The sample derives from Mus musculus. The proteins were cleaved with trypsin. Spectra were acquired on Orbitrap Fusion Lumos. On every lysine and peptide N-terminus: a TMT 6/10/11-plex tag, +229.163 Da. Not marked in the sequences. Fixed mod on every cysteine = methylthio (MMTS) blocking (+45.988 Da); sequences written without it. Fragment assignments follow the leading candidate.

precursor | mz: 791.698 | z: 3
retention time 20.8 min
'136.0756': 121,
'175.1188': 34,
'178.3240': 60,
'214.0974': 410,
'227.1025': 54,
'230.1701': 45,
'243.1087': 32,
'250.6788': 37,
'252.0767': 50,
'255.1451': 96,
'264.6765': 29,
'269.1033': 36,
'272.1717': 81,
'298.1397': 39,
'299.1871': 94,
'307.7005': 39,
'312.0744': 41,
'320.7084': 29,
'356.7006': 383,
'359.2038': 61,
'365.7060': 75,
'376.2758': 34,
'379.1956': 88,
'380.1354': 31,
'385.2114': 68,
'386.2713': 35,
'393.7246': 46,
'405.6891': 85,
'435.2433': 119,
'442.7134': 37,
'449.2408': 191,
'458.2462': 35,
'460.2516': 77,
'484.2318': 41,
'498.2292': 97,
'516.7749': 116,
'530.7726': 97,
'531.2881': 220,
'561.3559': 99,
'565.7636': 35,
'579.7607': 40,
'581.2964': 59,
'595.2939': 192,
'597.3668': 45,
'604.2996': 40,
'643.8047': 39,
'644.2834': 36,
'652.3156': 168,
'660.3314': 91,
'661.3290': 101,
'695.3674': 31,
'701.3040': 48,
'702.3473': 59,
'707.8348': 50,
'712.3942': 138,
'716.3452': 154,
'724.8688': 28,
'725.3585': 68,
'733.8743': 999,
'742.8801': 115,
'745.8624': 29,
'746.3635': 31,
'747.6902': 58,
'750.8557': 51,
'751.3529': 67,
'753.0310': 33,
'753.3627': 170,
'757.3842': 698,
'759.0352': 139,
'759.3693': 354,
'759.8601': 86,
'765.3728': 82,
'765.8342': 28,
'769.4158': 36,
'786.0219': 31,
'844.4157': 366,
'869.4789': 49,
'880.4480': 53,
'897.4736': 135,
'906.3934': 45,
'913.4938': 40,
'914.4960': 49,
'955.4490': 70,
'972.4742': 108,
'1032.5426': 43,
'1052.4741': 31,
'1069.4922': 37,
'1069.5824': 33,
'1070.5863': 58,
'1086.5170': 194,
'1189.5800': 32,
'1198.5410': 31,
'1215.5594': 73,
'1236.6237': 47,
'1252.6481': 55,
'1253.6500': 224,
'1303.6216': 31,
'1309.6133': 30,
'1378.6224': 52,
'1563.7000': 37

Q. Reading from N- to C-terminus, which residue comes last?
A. Arginine, R.

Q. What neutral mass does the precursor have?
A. M = (m/z − 1.00728) × 3 = 2372.072 Da.

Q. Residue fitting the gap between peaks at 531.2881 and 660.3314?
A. The interval measures 129.0433 and matches glutamate (E), residue mass 129.0426.

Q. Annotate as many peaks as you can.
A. 175.12 (y1), 272.17 (y2), 359.20 (y3), 460.25 (y4), 531.29 (y5), 660.33 (y6), 757.38 (y7), 379.20 (y7^2), 844.42 (y8), 972.47 (y9), 1086.52 (y10), 1215.56 (y11), 1378.62 (y12), 1563.70 (y14), 386.27 (b1), 264.68 (b3^2), 405.69 (b5^2), 498.23 (b7^2), 579.76 (b8^2), 644.28 (b9^2), 701.30 (b10^2), 255.15 (y2-NH3), 955.45 (y9-NH3), 1069.49 (y10-NH3), 1198.54 (y11-NH3), 597.37 (b4-H3PO4), 299.19 (b4-H3PO4^2), 712.39 (b5-H3PO4), 356.70 (b5-H3PO4^2), 769.42 (b6-H3PO4), 385.21 (b6-H3PO4^2), 897.47 (b7-H3PO4), 449.24 (b7-H3PO4^2), 530.77 (b8-H3PO4^2), 1189.58 (b9-H3PO4), 595.29 (b9-H3PO4^2), 1303.62 (b10-H3PO4), 652.32 (b10-H3PO4^2), 716.35 (b11-H3PO4^2), 759.86 (b12-H3PO4^2), 759.04 (precursor-H3PO4^3), 786.02 (precursor-NH3^3), 227.10 (int PE), 243.11 (int NQ), 298.14 (int PEA), 136.08 (imm(Y)), 230.17 (cleaved tag), 759.37 (precursor-H3PO4^3 iso1)

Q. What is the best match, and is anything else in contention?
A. RAAS[Phospho]DGQYENQSPEATSPR
Confidence: 99%

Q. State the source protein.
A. Tensin-1 (Tns1, E9Q0S6), residues 1051 to 1069.

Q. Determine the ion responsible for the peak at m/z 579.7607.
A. The peak at m/z 579.7607 is b8^2: the first 8 residues (RAASDGQY), charge 2+.